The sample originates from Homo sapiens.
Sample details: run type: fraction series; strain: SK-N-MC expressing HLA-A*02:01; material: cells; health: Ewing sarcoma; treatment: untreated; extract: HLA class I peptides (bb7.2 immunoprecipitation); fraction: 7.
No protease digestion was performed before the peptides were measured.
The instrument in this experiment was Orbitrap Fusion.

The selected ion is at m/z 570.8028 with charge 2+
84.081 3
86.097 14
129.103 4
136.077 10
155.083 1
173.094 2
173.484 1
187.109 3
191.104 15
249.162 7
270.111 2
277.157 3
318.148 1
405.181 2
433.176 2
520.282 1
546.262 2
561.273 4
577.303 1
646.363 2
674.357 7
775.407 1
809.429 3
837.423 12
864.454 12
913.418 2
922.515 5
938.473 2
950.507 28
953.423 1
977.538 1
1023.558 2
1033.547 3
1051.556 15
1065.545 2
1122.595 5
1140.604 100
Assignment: YLKDGPYITA, almost certain, 99%
Modified residues: none
Chemical formula: C54H81N11O16
Calculated monoisotopic mass: 1139.5863 Da
Mass error: +4.2 ppm
Share of listed intensity explained: 90%
Bond coverage: 8 of 9
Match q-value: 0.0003
From protein: Pre-mRNA-processing-splicing factor 8 (PRPF8, Q6P2Q9)
Position in protein: 794-803
Stretches of unproven order: K3-D4
Ion assignments: y(2) (191.104); y(8) (864.454); y(9) (977.538); b(2) (277.157); b(4) (520.282); b(5) (577.303); b(6) (674.357); b(7) (837.423); b(8) (950.507); b(9) (1051.556); y(2)-H2O (173.094); b(9)-H2O (1033.547); a(2) (249.162); a(6) (646.363); a(7) (809.429); a(8) (922.515); a(9) (1023.558); parent (1140.604); GP internal (155.083); DGP internal (270.111); GPY internal (318.148); DGPY internal (433.176); K-NH3 immonium (84.081); L/I immonium (86.097); Y immonium (136.077)